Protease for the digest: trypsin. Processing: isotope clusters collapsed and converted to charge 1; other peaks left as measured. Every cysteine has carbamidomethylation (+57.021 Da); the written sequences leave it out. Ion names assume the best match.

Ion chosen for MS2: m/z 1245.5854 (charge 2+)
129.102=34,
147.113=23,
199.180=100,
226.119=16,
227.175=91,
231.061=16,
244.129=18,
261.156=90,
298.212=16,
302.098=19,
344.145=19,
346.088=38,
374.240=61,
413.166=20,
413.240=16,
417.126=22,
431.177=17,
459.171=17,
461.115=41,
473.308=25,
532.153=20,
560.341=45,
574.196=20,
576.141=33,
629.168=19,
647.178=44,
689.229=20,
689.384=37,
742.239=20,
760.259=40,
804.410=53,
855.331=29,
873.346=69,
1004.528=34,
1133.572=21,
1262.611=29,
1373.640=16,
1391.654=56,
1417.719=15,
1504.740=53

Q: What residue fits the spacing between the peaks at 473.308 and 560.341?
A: Delta = 87.033; match: serine (S) (residue mass 87.032).

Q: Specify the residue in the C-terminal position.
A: Lysine [K].

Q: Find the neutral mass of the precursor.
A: Subtract 1.00728 from the m/z and multiply the result by 2: 2489.156 Da.

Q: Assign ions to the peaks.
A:
y1 +K	147.113
y2 +N	261.156
y3 +I	374.240
y4 +V	473.308
y5 +S	560.341
y6 +E	689.384
y7 +D	804.410
y9 +SI	1004.528
y10 +E	1133.572
y11 +E	1262.611
y12 +E	1391.654
y13 +I	1504.740
b2 +LL	227.175
b3 +A	298.212
b4 +D	413.240
b8	873.346
y1-H2O	129.102
y2-NH3	244.129
y12-H2O	1373.640
b8-H2O	855.331
a2	199.180
int. DD	231.061
int. ADD	302.098
int. DDI	344.145
int. DDD	346.088
int. ADDD	417.126
int. DESV	431.177
int. DDDI	459.171
int. DDDD	461.115

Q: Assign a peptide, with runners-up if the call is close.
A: LLADDDDDIIEEESIDESVINK (99%)

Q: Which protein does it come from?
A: SFRICE_014714 (SFRICE_014714, A0A2H1WMC9, Spodoptera frugiperda), residues 1143 to 1164 (other genes whose proteins hold it: 1).